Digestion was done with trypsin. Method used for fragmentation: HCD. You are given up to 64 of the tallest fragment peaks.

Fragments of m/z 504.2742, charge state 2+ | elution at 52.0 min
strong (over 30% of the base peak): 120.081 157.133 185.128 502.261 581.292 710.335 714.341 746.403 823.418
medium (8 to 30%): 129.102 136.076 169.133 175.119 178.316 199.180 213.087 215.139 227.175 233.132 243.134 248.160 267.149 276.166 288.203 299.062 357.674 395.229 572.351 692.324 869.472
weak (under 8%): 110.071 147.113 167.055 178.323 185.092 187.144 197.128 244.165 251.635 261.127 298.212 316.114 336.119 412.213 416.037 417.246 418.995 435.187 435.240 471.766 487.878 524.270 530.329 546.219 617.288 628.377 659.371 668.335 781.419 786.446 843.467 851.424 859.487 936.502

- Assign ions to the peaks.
  y1 +K 147.113 | y2 +T 248.160 | y3 +F 395.229 | y4 +E 524.270 | y5 +G 581.292 | y6 +E 710.335 | y7 +I 823.418 | y7++ 412.213 | y8 +L 936.502 | b2 +AL 185.128 | b3 +I 298.212 | y1-H2O 129.102 | y6-H2O 692.324 | a2 157.133 | internal-LI-CO 199.180 | internal-IE-CO 215.139 | internal-LI 227.175 | internal-IE 243.134 | internal-EGE 316.114 | internal-GEFT 435.187 | immonium F 120.081

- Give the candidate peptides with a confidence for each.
    ALIEGEFTK | confident